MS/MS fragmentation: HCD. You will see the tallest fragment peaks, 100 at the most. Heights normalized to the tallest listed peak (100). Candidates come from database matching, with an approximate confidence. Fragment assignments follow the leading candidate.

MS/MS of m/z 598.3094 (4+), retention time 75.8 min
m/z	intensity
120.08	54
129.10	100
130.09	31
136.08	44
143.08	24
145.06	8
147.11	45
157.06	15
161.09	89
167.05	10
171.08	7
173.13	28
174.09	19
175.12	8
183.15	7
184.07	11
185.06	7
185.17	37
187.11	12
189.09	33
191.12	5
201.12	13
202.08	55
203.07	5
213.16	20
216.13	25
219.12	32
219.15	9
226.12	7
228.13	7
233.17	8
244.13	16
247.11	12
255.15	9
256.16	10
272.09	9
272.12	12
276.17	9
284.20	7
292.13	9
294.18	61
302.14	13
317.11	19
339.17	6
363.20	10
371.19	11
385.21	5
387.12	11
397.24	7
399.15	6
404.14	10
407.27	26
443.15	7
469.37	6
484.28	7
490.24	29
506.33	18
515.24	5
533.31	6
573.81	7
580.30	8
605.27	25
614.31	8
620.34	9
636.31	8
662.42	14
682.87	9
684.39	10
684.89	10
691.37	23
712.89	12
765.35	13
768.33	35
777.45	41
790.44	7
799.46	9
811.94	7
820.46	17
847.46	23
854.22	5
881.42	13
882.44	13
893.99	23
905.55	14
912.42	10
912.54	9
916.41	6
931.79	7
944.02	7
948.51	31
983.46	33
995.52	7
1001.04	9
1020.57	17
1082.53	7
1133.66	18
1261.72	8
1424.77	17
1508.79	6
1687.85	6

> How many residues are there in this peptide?
The peptide is 21 residues long.

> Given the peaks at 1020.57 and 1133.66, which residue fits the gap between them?
Gap of 113.09 observed, consistent with residue mass 113.08 for leucine or isoleucine (L/I).

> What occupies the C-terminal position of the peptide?
Lysine (K)

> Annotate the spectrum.
F immonium = 120.08, y1-H2O = 129.10, y1-NH3 = 130.09, Y immonium = 136.08, y1 = 147.11, a2 = 161.09, b2-H2O = 171.08, b2 = 189.09, internal-GVV = 256.16, internal-DGV = 272.12, y2-H2O = 276.17, y2 = 294.18, internal-SDV = 302.14, internal-NSD = 317.11, internal-FSK = 363.20, internal-DGVV = 371.19, internal-SNSD = 404.14, y3 = 407.27, y4 = 506.33, internal-KYQL = 533.31, y6 = 662.42, y12++ = 712.89, y7 = 777.45, y14-NH3++ = 811.94, y14++ = 820.46, y15++ = 893.99, y8 = 905.55, y17++ = 1001.04, y9 = 1020.57, y10 = 1133.66, y11 = 1261.72, y12 = 1424.77

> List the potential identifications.
* TSNSDVFSKYQLDKDGVVLFK [almost certain, 99%]

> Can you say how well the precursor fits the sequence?
The calculated m/z equals 598.3114; accordingly, the error equals -3.4 ppm.